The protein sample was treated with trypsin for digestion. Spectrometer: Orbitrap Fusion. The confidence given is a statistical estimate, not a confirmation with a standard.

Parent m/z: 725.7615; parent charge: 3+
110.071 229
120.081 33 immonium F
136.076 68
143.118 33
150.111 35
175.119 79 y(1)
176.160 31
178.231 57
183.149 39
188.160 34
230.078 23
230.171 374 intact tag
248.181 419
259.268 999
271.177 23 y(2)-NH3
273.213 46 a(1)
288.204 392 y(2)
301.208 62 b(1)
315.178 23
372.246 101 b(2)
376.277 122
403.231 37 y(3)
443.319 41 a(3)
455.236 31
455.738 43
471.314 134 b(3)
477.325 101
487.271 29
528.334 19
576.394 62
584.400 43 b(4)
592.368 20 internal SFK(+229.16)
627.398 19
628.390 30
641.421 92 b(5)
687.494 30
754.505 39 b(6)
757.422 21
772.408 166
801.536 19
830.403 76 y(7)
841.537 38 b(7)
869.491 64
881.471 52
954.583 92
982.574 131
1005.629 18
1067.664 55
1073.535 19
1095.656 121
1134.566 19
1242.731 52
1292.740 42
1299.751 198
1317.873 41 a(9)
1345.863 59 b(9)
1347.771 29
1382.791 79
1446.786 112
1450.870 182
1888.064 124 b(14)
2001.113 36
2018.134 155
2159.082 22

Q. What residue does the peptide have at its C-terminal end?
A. Arginine (R).

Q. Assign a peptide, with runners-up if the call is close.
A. {"(+229.16)-AAVLGISFK(+229.16)PNTDDIR": "high"}

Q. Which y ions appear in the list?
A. y1, y2, y3 and y7.

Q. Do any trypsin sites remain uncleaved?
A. No, none.